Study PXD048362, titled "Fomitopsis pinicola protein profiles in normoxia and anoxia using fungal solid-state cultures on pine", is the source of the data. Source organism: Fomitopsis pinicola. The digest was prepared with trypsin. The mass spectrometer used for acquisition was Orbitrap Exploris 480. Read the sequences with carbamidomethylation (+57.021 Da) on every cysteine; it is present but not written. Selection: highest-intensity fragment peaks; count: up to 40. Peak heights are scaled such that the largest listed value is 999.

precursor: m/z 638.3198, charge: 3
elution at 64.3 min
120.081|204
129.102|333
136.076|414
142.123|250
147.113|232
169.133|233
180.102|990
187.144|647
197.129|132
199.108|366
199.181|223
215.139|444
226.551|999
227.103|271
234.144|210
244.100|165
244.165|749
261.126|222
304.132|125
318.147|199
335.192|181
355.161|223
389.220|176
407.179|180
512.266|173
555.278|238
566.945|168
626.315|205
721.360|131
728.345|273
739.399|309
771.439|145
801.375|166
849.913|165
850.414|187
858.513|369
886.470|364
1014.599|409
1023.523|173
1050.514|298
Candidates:
- LTPEQASYHFLAGYTSK | very high
Modifications: none
Formula: C88H129N21O27
Calculated monoisotopic mass: 1911.9367 Da
Share of listed intensity explained: 47%
Bonds covered: 10 of 16
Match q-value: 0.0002
Measured neutral mass: 1911.938 Da
Stretches of unproven order: L1-T2, E4-Y8, G13-Y14
Explained peaks:
- F immonium, 120.081
- y1-H2O, 129.102
- Y immonium, 136.076
- y1, 147.113
- a2, 187.144
- b2-H2O, 197.129
- b2, 215.139
- y2, 234.144
- y3, 335.192
- int PEQ, 355.161
- int FLAG, 389.220
- y9++, 512.266
- y5, 555.278
- y15+++, 566.945
- y6, 626.315
- y13-NH3++, 728.345
- y7, 739.399
- y14++, 801.375
- y15++, 849.913
- y15++ isotope, 850.414
- y8, 886.470
- y9, 1023.523